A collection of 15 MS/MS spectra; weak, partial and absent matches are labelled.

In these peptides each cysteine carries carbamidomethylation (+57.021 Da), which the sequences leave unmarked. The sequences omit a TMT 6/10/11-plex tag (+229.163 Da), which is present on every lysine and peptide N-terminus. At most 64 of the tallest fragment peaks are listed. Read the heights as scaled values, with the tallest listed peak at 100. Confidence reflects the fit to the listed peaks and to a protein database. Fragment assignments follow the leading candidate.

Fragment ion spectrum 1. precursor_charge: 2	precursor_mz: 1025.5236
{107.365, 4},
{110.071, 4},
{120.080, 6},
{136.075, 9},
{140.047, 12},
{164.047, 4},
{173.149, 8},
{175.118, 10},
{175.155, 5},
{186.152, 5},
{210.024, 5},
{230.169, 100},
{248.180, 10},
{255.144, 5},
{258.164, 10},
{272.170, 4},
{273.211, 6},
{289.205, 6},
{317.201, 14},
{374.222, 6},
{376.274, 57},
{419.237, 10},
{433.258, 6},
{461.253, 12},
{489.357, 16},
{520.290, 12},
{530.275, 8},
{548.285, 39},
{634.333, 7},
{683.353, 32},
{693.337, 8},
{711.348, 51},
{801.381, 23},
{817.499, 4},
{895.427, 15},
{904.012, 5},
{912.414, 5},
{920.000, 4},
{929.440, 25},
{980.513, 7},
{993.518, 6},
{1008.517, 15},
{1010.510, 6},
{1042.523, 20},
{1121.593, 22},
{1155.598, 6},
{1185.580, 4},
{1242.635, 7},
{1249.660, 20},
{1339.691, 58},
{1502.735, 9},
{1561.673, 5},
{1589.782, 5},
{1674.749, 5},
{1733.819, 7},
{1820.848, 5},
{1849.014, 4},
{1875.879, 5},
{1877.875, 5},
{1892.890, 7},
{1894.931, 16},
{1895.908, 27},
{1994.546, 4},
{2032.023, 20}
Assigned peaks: -
Assignment: unknown

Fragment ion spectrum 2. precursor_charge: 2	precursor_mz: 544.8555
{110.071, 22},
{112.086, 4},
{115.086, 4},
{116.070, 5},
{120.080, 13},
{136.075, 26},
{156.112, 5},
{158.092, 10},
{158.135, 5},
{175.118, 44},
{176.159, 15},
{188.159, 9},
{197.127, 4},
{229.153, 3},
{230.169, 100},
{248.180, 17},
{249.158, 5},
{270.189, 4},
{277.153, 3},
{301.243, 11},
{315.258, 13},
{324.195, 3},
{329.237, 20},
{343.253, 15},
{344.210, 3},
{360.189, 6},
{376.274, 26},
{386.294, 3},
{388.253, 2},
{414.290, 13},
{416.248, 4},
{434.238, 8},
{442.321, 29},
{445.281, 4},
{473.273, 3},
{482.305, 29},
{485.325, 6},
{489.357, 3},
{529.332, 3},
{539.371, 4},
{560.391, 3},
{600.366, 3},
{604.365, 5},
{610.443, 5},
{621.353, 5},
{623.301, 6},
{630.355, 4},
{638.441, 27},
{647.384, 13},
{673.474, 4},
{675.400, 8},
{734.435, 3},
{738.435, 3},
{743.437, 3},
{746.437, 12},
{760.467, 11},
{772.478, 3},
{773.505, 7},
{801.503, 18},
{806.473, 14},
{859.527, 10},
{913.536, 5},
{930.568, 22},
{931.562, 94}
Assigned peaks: 230.17 is intact tag; 175.12 is y1; 442.32 is b2; 638.44 is b4; 136.08 is imm Y; 329.24 is b1; 801.50 is b5; 647.38 is y5; 760.47 is y6; 301.24 is a1; 158.09 is y1-NH3; 434.24 is y3-NH3; 773.51 is a5; 360.19 is int PVY; 610.44 is a4; 270.19 is y2-H2O; 630.36 is y5-NH3; 112.09 is imm R-NH3; 539.37 is b3; 473.27 is int LPVY; 324.20 is y5++; 743.44 is y6-NH3
Assignment: VLPVYLR (90%)
Monoisotopic mass: 1087.6957 Da
Mass error: +0.7 ppm

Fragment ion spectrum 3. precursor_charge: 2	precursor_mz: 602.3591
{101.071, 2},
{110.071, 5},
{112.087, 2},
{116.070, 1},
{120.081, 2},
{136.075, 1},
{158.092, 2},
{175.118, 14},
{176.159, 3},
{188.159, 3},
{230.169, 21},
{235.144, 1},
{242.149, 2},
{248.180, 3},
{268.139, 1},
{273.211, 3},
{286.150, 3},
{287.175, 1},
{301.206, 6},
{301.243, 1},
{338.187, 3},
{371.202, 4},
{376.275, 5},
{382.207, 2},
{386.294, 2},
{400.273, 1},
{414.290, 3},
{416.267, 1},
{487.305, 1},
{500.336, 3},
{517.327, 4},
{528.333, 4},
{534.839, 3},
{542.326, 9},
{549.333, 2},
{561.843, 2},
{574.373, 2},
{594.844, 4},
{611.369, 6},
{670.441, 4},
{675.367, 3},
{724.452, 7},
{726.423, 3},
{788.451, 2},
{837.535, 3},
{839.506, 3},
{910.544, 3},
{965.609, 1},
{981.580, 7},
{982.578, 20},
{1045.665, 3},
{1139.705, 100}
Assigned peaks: 230.17 is intact tag; 175.12 is y1; 724.45 is b5-CH4SO; 301.21 is b1; 611.37 is b4-CH4SO; 528.33 is b3; 726.42 is y6-CH4SO; 286.15 is y2-NH3; 837.54 is b6-CH4SO; 414.29 is b2; 675.37 is b4; 500.34 is a3; 839.51 is y7-CH4SO; 273.21 is a1; 101.07 is imm Q; 788.45 is b5; 158.09 is y1-NH3; 112.09 is imm R-NH3; 386.29 is a2
Assignment: AINM(+15.99)IIQR (90%)
Monoisotopic mass: 1202.7008 Da
Mass error: +2.3 ppm

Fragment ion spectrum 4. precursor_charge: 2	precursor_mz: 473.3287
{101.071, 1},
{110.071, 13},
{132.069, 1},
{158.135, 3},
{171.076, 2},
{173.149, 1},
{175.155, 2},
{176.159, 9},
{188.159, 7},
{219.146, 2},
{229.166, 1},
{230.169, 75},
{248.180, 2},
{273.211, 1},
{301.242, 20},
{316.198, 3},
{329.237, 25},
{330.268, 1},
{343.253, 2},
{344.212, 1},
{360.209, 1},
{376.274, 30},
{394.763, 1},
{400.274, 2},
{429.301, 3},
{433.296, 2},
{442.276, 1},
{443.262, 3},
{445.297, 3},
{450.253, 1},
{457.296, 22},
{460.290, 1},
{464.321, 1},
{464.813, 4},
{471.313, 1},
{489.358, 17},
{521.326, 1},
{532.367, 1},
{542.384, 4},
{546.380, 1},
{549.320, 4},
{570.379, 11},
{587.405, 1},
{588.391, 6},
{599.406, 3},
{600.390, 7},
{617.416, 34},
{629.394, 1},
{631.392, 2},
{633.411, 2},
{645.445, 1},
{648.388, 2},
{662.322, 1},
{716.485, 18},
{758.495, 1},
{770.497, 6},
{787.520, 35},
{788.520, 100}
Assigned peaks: -
Assignment: unassigned

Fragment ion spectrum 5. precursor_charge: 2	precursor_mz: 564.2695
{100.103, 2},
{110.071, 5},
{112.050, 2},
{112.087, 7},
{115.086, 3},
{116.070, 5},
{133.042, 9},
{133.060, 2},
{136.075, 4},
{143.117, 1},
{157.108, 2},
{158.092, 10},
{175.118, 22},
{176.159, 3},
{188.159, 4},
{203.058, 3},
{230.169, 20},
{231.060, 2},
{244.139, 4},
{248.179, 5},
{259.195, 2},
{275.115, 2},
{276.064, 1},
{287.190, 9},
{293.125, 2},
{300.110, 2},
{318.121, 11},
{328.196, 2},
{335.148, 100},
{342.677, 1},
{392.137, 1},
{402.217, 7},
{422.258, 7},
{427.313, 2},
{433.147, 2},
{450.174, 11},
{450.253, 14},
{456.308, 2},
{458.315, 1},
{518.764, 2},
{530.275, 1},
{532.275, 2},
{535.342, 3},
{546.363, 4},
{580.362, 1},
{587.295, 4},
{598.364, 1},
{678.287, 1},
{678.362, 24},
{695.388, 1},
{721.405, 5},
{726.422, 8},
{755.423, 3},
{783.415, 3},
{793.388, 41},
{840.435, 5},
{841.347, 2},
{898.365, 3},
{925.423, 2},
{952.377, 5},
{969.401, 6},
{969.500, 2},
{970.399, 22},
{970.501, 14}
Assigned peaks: 335.15 is y2; 793.39 is b5; 678.36 is b4; 175.12 is y1; 230.17 is intact tag; 450.25 is b2; 450.17 is y3; 318.12 is y2-NH3; 158.09 is y1-NH3; 133.04 is imm C(cam); 287.19 is b1; 422.26 is a2; 112.09 is imm R-NH3; 136.08 is imm Y; 535.34 is a3; 259.20 is a1; 433.15 is y3-NH3; 157.11 is y1-H2O; 841.35 is y6; 231.06 is int DD; 276.06 is int DC; 678.29 is y5
Assignment: GYLDDCR (70%)

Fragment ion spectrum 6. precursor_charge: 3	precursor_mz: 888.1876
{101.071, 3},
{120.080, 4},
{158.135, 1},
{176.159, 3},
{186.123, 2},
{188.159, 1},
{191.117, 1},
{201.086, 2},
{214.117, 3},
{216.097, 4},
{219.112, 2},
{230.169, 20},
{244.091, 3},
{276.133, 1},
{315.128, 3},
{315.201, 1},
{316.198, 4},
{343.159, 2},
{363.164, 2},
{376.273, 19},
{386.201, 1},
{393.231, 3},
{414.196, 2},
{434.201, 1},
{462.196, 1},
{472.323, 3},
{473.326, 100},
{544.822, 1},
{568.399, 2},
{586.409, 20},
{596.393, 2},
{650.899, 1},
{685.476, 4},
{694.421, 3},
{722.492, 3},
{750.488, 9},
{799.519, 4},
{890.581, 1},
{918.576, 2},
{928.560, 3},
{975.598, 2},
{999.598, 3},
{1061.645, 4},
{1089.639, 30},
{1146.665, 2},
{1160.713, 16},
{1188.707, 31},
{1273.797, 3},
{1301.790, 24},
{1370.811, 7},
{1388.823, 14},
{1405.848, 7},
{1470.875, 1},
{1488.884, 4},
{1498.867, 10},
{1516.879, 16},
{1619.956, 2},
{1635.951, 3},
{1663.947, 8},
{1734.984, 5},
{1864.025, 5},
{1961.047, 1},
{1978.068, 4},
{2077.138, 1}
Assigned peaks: 473.33 is y2; 1188.71 is b7; 1089.64 is b6; 1301.79 is b8; 230.17 is intact tag; 586.41 is y3; 376.27 is y1; 1160.71 is a7; 1516.88 is b10; 1388.82 is b9; 1498.87 is b10-H2O; 750.49 is b2; 1663.95 is b11; 1370.81 is b9-H2O; 1734.98 is b12; 1864.03 is b13; 799.52 is y5; 216.10 is int SQ; 685.48 is y4; 1488.88 is a10; 1978.07 is b14; 120.08 is imm F; 1061.65 is a6; 101.07 is imm Q; 1635.95 is a11; 393.23 is b1; 999.60 is y7; 928.56 is y6; 315.13 is int AEN; 722.49 is a2; 244.09 is int EN; 214.12 is int NV; 1273.80 is a8; 186.12 is int NV-CO; 219.11 is int FA; 918.58 is b4; 343.16 is int ENV; 568.40 is y3-H2O; 975.60 is b5; 363.16 is int SQF; 414.20 is int AENV; 201.09 is int AE; 1146.67 is y8; 462.20 is int FAEN; 2077.14 is b15; 890.58 is a4; 1961.05 is b14-NH3; 276.13 is int QF; 434.20 is int SQFA; 191.12 is int FA-CO
Assignment: YKPAGNVLSQFAENVLPK (99%)
Monoisotopic mass: 2661.5463 Da
Mass error: -2.0 ppm

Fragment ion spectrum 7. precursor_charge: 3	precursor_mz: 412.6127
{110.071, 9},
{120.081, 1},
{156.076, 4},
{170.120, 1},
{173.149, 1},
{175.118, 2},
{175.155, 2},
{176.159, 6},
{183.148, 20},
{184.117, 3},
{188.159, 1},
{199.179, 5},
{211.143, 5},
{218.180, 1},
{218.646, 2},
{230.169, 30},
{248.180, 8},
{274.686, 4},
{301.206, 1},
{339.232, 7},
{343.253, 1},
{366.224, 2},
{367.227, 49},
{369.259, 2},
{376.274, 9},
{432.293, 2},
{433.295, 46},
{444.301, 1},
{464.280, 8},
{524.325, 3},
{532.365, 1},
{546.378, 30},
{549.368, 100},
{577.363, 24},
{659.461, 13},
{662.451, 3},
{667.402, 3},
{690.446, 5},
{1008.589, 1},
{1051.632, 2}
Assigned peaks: 549.37 is a3; 367.23 is b1; 433.30 is y2; 230.17 is intact tag; 546.38 is y3; 577.36 is b3; 183.15 is int PI-CO; 659.46 is y4; 110.07 is imm H; 376.27 is y1; 464.28 is b2; 339.23 is a1; 690.45 is b4; 211.14 is int PI; 184.12 is b1++; 662.45 is a4
Assignment: HPIIIGK (90%)
Monoisotopic mass: 1234.8167 Da
Mass error: -0.4 ppm

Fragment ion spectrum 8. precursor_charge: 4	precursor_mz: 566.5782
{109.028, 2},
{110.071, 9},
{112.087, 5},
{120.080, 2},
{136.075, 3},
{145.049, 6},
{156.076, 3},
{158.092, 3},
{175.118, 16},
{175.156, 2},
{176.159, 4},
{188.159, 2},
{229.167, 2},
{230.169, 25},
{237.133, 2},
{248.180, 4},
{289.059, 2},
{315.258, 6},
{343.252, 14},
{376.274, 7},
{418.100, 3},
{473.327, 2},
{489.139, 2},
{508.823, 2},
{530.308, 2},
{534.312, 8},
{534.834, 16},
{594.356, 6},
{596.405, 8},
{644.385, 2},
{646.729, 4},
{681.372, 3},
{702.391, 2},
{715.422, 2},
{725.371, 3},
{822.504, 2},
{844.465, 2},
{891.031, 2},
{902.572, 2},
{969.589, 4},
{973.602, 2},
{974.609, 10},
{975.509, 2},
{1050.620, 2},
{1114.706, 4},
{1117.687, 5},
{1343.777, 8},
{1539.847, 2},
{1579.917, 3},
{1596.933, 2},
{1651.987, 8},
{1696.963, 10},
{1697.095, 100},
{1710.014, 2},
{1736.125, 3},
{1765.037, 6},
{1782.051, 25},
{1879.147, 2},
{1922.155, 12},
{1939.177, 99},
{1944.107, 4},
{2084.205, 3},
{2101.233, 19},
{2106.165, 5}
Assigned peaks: -
Assignment: none found

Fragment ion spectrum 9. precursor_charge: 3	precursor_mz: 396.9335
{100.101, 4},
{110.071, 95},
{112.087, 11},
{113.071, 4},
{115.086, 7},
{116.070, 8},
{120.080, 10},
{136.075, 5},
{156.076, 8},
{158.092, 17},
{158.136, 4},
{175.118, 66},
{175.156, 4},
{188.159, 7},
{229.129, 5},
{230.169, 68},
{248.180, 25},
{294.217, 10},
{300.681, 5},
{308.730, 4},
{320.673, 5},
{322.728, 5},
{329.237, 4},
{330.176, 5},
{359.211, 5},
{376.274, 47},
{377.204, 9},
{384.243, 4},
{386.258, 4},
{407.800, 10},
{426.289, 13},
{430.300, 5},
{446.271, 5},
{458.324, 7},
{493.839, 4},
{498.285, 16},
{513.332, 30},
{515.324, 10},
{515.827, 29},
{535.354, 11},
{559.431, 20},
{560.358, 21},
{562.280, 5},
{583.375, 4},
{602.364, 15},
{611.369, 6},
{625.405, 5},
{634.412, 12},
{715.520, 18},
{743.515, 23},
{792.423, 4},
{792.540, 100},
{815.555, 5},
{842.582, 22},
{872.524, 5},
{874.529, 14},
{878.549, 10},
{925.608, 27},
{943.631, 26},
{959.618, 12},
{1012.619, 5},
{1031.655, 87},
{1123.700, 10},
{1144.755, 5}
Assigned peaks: 230.17 is intact tag; 175.12 is y1; 943.63 is b5; 743.52 is b3; 842.58 is b4; 559.43 is a1; 715.52 is a3; 158.09 is y1-NH3; 602.36 is y6; 112.09 is imm R-NH3; 294.22 is b1++; 322.73 is b2++; 330.18 is y3-NH3; 229.13 is y2-NH3; 446.27 is y4
Assignment: KGVVTAR (90%)
Monoisotopic mass: 1187.7756 Da
Mass error: +2.6 ppm

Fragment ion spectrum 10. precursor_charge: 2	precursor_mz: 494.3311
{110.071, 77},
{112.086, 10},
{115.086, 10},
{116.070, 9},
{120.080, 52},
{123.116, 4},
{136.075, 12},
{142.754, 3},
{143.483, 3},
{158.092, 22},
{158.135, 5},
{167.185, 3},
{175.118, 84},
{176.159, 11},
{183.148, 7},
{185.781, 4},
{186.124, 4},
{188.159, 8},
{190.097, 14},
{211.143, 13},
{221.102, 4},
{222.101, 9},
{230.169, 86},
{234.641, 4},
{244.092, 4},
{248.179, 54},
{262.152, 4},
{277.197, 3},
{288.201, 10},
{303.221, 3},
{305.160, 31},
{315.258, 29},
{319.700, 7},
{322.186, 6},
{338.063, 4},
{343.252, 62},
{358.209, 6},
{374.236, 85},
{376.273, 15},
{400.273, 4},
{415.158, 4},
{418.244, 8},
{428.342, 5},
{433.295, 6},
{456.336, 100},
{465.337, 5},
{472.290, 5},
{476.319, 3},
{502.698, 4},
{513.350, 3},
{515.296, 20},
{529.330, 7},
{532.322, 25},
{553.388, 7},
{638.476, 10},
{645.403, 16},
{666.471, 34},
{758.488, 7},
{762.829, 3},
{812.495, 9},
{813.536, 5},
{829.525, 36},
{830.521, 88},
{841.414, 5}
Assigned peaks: -
Assignment: no reliable match

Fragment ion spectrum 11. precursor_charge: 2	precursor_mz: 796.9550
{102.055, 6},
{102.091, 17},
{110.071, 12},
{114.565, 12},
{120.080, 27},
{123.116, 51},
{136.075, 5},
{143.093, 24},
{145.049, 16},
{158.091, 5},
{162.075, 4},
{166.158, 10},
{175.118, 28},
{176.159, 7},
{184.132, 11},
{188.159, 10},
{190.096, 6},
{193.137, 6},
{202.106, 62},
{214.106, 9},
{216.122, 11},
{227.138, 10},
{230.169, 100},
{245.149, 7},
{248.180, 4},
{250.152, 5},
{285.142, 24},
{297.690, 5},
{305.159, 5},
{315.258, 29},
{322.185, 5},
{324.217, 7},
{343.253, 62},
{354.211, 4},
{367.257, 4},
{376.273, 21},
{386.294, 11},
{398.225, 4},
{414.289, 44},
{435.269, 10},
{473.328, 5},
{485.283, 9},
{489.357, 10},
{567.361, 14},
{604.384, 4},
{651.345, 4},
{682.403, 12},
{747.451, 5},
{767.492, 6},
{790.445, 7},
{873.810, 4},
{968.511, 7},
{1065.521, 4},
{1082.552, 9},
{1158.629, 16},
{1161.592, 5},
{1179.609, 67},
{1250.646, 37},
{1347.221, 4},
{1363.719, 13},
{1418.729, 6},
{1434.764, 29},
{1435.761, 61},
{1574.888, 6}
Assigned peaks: 230.17 is intact tag; 1179.61 is y10; 343.25 is b1; 414.29 is b2; 1250.65 is y11; 315.26 is a1; 175.12 is y1; 120.08 is imm F; 1158.63 is b9; 682.40 is b5; 386.29 is a2; 435.27 is y3; 1082.55 is y9; 968.51 is y8; 102.06 is imm E; 158.09 is y1-NH3; 1161.59 is y10-H2O; 322.19 is y2; 305.16 is y2-NH3; 651.35 is y5; 1065.52 is y9-NH3
Assignment: LAPNGIFSELFR (98%)
Monoisotopic mass: 1591.8925 Da
Mass error: +1.8 ppm

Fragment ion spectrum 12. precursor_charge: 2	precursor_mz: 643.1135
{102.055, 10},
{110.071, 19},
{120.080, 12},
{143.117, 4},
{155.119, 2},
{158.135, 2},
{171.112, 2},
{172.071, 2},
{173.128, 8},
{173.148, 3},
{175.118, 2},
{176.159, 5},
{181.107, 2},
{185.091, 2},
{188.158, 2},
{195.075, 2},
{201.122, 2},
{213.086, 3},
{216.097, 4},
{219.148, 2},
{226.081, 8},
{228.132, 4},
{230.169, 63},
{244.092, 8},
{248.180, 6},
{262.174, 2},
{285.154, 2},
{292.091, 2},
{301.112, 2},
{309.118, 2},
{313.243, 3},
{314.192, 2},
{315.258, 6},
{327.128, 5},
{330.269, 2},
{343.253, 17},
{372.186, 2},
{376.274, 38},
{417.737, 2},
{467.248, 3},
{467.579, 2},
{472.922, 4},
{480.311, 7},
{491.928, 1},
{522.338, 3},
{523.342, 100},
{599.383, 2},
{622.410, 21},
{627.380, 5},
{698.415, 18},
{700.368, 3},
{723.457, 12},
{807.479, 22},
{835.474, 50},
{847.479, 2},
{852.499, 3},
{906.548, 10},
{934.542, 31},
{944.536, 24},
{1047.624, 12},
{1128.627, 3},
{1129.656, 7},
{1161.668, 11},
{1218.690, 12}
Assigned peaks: -
Assignment: no confident match

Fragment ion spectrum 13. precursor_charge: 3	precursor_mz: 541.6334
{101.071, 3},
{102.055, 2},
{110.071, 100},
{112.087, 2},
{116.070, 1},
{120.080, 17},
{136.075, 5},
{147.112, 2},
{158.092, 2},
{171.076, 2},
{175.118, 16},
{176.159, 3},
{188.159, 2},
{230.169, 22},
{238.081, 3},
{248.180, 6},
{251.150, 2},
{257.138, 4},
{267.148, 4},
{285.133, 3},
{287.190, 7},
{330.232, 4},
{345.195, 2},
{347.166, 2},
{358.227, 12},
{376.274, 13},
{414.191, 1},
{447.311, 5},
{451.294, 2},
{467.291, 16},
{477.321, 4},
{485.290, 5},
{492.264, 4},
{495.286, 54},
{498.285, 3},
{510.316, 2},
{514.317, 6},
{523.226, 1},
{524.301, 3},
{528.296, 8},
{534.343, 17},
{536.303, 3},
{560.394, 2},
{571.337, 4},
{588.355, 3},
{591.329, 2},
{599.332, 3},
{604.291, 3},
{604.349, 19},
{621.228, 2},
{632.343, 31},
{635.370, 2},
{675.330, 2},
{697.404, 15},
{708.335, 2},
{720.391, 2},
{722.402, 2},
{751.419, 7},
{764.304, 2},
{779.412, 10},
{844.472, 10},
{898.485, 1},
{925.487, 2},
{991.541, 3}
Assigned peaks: 110.07 is imm H; 495.29 is b3; 632.34 is b4; 230.17 is intact tag; 604.35 is a4; 120.08 is imm F; 534.34 is y3; 467.29 is a3; 697.40 is y4; 376.27 is y1; 358.23 is b2; 779.41 is b5; 844.47 is y5; 287.19 is b1; 751.42 is a5; 136.08 is imm Y; 477.32 is y2; 257.14 is int HF-CO; 330.23 is a2; 285.13 is int HF; 991.54 is y6
Assignment: GAHHFFYGTK (99%)
Monoisotopic mass: 1621.8771 Da
Mass error: +0.8 ppm

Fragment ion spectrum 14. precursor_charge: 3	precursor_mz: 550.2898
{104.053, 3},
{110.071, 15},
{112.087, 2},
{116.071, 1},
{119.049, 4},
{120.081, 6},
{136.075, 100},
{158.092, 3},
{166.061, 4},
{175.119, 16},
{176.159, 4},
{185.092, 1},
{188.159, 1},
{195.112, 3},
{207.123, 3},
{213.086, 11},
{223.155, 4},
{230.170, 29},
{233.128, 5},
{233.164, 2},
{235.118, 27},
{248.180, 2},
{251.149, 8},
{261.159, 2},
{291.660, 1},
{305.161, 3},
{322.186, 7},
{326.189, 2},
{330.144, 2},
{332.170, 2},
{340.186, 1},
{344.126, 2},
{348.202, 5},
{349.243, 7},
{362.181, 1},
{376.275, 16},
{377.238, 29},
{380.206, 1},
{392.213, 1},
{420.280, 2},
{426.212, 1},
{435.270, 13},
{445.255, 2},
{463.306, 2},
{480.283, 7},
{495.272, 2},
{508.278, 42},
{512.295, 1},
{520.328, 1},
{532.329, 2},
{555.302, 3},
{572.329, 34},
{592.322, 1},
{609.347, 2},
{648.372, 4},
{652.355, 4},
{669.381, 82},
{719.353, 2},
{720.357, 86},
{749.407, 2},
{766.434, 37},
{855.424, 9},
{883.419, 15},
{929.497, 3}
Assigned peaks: 136.08 is imm Y; 720.36 is b4; 669.38 is y5; 508.28 is b2; 766.43 is y6; 572.33 is y4; 230.17 is intact tag; 377.24 is b1; 235.12 is int PH; 175.12 is y1; 883.42 is b5; 110.07 is imm H; 435.27 is y3; 213.09 is int PD; 855.42 is a5; 251.15 is int HL; 480.28 is a2; 349.24 is a1; 322.19 is y2; 120.08 is imm F; 348.20 is int PHL; 652.36 is y5-NH3; 223.16 is int HL-CO; 929.50 is y7; 555.30 is y4-NH3; 305.16 is y2-NH3; 207.12 is int PH-CO; 104.05 is imm M; 158.09 is y1-NH3; 195.11 is int PP; 749.41 is y6-NH3; 445.26 is int PPHL; 112.09 is imm R-NH3; 261.16 is int LF; 332.17 is int PPH; 344.13 is int MPD; 495.27 is int PHLF; 233.16 is int LF-CO; 185.09 is int PD-CO; 592.32 is int PPHLF
Assignment: FMPDYPPHLFR (99%)
Monoisotopic mass: 1647.8435 Da
Mass error: +2.5 ppm

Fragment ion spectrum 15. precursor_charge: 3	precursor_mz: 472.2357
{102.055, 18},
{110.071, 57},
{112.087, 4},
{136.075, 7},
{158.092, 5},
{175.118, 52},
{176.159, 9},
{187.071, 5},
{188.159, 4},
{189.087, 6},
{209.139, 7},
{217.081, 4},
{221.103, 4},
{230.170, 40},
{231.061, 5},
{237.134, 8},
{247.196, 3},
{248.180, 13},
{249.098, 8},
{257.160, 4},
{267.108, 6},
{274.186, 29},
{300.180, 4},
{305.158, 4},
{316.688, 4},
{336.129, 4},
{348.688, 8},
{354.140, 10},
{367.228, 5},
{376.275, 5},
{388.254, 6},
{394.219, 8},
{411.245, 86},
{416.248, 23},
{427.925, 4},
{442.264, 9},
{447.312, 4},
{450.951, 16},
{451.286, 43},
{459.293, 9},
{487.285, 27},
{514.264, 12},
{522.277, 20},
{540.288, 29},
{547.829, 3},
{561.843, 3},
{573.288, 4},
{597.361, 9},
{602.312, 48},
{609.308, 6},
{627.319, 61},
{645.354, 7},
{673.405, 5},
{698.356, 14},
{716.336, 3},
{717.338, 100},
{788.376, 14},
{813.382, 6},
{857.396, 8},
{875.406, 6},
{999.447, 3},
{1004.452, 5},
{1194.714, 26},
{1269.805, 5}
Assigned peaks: 717.34 is b4; 110.07 is imm H; 175.12 is y1; 602.31 is b3; 230.17 is intact tag; 487.29 is b2; 416.25 is b1; 102.06 is imm E; 698.36 is y6; 459.29 is a2; 388.25 is a1; 813.38 is y7; 158.09 is y1-NH3; 112.09 is imm R-NH3; 999.45 is y9
Assignment: WADDGESIHR (65%)

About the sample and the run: Sample species: Nematostella vectensis. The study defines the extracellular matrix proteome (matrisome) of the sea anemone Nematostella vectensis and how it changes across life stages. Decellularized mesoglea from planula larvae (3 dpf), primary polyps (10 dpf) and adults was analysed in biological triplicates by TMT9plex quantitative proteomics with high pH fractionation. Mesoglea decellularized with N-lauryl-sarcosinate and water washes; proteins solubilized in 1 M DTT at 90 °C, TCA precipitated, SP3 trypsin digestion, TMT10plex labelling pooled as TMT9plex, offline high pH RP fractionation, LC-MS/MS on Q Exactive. Proteolysis: trypsin. The mass spectrometer was Q Exactive.